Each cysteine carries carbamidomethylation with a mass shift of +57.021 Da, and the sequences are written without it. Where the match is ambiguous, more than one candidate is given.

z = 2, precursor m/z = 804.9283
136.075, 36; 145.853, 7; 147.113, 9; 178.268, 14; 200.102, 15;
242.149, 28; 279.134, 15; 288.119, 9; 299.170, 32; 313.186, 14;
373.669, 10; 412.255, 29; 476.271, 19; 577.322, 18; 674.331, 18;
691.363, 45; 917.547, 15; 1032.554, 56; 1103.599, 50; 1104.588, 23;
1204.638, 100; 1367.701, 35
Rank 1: AGIYTADLINTSEIK
ID confidence: very high, 99%
Modified residues: none; Elemental formula: C71H117N17O25; Calculated monoisotopic mass: 1607.8407 Da; Precursor error: +0.9 ppm; Backbone bonds with an ion: 8 of 14; Measured neutral mass: 1607.842 Da
Peaks accounted for: 147.113 y1, 476.271 y4, 577.322 y5, 691.363 y6, 917.547 y8, 1103.599 y10, 1204.638 y11, 1367.701 y12, 242.149 b3, 1032.554 b10, 674.331 y6-NH3, 288.119 int. TAD, 136.075 imm. Y

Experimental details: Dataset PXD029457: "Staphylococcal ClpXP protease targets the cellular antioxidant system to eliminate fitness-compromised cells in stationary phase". The sample was obtained from Staphylococcus aureus. enzyme=trypsin. MS used: Orbitrap Fusion Lumos.